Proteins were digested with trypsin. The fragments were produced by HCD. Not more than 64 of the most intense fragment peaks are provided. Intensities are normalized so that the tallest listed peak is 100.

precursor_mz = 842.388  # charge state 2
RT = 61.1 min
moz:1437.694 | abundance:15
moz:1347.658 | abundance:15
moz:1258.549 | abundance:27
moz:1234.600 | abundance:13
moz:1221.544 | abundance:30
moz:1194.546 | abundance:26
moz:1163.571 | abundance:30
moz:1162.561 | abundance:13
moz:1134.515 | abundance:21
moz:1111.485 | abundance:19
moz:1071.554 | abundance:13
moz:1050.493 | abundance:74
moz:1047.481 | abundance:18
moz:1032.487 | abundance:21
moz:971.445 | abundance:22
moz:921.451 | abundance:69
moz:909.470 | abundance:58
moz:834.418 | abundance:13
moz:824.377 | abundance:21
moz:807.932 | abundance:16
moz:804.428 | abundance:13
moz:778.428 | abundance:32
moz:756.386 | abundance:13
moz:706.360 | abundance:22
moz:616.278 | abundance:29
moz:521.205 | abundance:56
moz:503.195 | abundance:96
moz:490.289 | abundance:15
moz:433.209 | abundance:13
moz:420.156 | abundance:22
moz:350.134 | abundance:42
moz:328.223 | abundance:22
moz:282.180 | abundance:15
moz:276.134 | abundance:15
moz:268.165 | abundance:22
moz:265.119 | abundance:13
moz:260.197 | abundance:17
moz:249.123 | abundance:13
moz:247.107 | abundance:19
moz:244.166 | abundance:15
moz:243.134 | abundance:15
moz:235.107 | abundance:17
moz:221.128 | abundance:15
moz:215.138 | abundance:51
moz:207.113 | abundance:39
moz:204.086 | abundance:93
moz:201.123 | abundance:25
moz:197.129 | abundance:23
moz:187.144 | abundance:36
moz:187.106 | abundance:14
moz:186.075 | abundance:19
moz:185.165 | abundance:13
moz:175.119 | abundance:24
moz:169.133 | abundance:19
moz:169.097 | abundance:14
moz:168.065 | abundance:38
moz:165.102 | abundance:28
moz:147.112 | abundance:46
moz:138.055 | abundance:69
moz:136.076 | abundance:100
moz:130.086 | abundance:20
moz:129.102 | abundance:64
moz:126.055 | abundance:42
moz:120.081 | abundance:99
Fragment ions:
y1-H2O: 129.102
y1-NH3: 130.086
immonium Y: 136.076
y1: 147.112
y2: 260.197
b3: 420.156
y4: 490.289
b4-H2O: 503.195
b4: 521.205
b5-H2O: 616.278
y6: 706.360
y7: 834.418
y8: 921.451
y9-H2O: 1032.487
y9: 1050.493
y10: 1163.571
Hits:
1. C(+39.99)LYTLESQTDTEIK (confidence 40%)
Neutral mass: 1682.761 Da